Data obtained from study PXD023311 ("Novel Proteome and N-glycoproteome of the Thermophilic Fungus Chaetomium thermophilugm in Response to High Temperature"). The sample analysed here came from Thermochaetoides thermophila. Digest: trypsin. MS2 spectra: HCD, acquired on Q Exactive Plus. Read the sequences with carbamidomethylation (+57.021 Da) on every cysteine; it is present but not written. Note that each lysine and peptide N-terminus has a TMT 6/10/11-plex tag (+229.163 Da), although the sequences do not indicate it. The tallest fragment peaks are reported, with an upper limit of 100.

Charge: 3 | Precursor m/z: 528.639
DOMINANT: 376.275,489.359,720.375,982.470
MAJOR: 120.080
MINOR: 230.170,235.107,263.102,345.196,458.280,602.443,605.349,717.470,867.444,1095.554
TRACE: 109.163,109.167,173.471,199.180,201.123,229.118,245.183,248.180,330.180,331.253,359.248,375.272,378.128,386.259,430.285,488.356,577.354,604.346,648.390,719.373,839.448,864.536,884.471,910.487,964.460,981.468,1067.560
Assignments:
mz,ion
376.275,y(1) +K
489.359,y(2) +I
245.183,y(2)(2+)
602.443,y(3) +L
717.470,y(4) +D
864.536,y(5) +F
345.196,b(1) +D
458.280,b(2) +I
605.349,b(3) +F
720.375,b(4) +D
867.444,b(5) +F
982.470,b(6) +D
1095.554,b(7) +L
359.248,y(1)-NH3
964.460,b(6)-H2O
430.285,a(2)
577.354,a(3)
839.448,a(5)
1067.560,a(7)
201.123,int. DL-CO
229.118,int. DL
235.107,int. FD-CO
263.102,int. FD
378.128,int. DFD
120.080,immonium F
230.170,whole tag
Match: DIFDFDLIK
Confidence in the match: very high
Mods: only the fixed ones
Matched intensity: 94%
Bond coverage: 8 of 8
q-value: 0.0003
Source protein: Phosphoglucomutase (CTHT_0010310, G0S0K2)
Position in protein: 192-200
Species: Chaetomium thermophilum
Precursor neutral mass: 1582.895 Da